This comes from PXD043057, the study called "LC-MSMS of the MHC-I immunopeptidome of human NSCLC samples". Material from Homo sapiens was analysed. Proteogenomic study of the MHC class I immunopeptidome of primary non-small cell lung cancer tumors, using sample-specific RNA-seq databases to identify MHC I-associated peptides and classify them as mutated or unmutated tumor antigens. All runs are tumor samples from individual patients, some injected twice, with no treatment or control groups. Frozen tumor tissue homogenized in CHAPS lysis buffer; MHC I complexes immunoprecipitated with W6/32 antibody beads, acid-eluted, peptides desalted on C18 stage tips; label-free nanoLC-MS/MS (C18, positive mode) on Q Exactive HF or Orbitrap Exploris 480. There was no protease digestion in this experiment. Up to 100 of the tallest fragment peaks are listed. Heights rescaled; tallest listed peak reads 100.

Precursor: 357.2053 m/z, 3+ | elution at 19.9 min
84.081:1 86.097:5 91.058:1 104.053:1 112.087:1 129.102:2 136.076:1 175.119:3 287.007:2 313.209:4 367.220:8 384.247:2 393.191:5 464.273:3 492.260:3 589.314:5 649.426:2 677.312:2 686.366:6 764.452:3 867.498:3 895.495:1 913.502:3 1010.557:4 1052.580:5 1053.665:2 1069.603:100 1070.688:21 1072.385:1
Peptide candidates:
* RRAPPVSMR	99%
PTMs: none | Chemical formula: C44H80N18O11S | Calculated mass: 1068.5975 Da | Precursor error: -3.2 ppm | Bond coverage: 8 of 8 | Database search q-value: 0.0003 | Protein match: C-X-C motif chemokine 14 (CXCL14, O95715) | Location: 6-14
Assigned peaks:
ion	m/z
y1	175.12
y3	393.19
y4	492.26
y5	589.31
y6	686.37
y8	913.50
b2	313.21
b3	384.25
b7	764.45
b8	895.50
b3-NH3	367.22
b4-NH3	464.27
a8	867.50
parent	1069.60
immonium M	104.05
immonium R-NH3	112.09